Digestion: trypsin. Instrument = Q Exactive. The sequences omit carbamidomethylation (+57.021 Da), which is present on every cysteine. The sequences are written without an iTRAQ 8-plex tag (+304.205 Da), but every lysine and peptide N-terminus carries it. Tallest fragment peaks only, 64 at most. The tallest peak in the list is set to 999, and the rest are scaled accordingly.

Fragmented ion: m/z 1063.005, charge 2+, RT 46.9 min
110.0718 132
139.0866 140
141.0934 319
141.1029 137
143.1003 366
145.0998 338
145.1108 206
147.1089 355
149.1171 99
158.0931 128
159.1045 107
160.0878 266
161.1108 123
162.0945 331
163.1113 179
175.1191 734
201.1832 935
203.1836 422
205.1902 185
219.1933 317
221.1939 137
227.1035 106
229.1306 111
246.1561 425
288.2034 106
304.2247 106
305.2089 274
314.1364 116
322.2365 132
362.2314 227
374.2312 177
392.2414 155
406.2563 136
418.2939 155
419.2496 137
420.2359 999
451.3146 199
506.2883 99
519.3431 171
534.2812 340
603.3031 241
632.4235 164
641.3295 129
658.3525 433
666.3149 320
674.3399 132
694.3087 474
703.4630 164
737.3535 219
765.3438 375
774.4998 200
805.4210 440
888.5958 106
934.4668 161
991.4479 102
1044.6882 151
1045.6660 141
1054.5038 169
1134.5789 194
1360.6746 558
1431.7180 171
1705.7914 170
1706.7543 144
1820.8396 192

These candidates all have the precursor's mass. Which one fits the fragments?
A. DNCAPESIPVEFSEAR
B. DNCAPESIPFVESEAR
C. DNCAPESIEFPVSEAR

Option C.

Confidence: 0.99
Ion assignments:
158.0931: y1-NH3
175.1191: y1
227.1035: int(PE)
229.1306: y2-NH3
246.1561: y2
314.1364: int(PES)
392.2414: a1
420.2359: b1
506.2883: a2
534.2812: b2
641.3295: y6-NH3
658.3525: y6
666.3149: a3
694.3087: b3
737.3535: a4
765.3438: b4
805.4210: y7
934.4668: y8
991.4479: b6
1054.5038: precursor-NH3²⁺
1134.5789: y10
1360.6746: y12
1431.7180: y13
1705.7914: y15